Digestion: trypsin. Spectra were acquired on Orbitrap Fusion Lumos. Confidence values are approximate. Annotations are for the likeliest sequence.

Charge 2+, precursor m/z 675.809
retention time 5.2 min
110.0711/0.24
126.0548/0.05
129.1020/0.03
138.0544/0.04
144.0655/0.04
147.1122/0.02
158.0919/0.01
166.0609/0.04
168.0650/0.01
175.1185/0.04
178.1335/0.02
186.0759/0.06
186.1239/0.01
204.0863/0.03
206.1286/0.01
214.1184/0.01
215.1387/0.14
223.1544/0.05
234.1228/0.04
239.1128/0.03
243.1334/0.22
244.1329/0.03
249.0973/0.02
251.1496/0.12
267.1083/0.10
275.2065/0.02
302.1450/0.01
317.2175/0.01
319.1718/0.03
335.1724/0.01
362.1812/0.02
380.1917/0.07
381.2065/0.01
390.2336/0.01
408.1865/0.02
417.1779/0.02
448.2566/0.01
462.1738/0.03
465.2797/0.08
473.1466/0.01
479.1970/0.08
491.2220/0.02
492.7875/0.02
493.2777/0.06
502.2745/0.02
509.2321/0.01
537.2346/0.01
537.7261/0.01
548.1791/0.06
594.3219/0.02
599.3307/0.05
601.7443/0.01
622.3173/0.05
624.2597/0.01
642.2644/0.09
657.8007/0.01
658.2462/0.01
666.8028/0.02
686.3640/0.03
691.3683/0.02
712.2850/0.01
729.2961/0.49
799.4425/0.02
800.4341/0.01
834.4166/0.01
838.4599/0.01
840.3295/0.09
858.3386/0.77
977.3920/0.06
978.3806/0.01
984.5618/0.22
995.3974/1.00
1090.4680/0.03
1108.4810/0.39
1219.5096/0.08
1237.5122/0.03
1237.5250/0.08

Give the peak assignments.
* 110.07 = imm. H
* 158.09 = y1-NH3
* 175.12 = y1
* 215.14 = a2
* 223.15 = internal LH-CO
* 239.11 = internal HE-CO
* 243.13 = b2
* 249.10 = internal HE-H2O
* 251.15 = internal LH
* 267.11 = internal HE
* 302.15 = y3-NH3
* 319.17 = y3
* 362.18 = internal ELH-H2O
* 380.19 = internal ELH
* 462.17 = y4-NH3
* 465.28 = a4
* 479.20 = y4
* 493.28 = b4
* 509.23 = internal ELHE
* 594.32 = a5
* 622.32 = b5
* 624.26 = y5-H2O
* 642.26 = y5
* 666.80 = prec-H2O 2+
* 729.30 = y6
* 840.33 = y7-H2O
* 858.34 = y7
* 977.39 = y8-H2O
* 995.40 = y8
* 1090.47 = y9-H2O
* 1108.48 = y9
* 1219.51 = y10-H2O
* 1237.53 = y10

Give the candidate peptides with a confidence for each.
1. LELHESYC[+57.0215]GSR (secure)

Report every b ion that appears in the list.
b2, b4 and b5.

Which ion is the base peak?
That's y8 at m/z 995.3974, in other words the last 8 residues (HESYCGSR), charge 1+.

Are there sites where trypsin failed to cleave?
No missed sites.